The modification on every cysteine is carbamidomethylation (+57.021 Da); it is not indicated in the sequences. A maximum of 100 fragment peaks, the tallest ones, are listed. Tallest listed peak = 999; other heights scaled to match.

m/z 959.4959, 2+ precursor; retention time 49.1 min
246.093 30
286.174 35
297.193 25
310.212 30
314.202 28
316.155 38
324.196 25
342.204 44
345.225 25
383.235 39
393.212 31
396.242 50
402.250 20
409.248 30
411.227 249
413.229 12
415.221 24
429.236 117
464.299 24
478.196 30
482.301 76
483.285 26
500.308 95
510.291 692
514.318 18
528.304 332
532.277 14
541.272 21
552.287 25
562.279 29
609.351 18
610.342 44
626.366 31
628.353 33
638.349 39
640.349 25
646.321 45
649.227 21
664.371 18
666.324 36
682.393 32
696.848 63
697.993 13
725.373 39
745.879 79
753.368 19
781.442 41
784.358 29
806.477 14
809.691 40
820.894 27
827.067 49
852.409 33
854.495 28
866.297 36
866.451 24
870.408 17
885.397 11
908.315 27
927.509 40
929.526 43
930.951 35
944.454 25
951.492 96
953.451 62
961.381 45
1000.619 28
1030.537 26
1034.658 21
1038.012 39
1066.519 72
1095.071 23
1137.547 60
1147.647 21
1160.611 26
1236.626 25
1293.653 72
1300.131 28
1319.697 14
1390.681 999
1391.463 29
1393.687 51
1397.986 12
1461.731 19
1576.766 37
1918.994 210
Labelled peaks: 852.409 is y8, 951.492 is y9 +V, 1066.519 is y10 +D, 1137.547 is y11 +A, 1236.626 is y12 +V, 1293.653 is y13 +G, 1390.681 is y14 +P, 1576.766 is y16 +SV, 342.204 is b3 +ELV, 429.236 is b4 +S, 528.304 is b5 +V, 781.442 is b8 +PGV, 324.196 is b3-H2O, 411.227 is b4-H2O, 510.291 is b5-H2O, 664.371 is b7-H2O, 1147.647 is b12-H2O, 314.202 is a3, 500.308 is a5
Candidate sequences:
1. ELVSVPGVADVVSFGGEEK - very strong, 99%
Mods: none
Molecular formula: C85H136N20O30
Calculated mass: 1916.9731 Da
Intensity explained: 57%
Cleavages seen: 9 of 18
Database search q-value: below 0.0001
Protein: Cobalt-zinc-cadmium resistance protein CzcA (SAMN05444388_10749, A0A1M5QJB6)
Position in protein: 165-183
Protein's organism: Flavobacterium johnsoniae
Measured neutral mass: 1916.977 Da

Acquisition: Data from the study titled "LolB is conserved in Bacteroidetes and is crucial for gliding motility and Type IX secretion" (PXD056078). The sample analysed here came from Flavobacterium johnsoniae. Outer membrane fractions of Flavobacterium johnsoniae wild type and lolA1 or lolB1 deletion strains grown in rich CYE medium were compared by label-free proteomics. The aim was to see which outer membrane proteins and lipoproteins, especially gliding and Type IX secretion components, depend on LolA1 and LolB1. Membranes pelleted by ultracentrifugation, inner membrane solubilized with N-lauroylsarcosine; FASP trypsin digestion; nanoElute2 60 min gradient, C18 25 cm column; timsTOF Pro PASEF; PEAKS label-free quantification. The proteins underwent trypsin digestion. For these measurements the instrument was timsTOF Pro.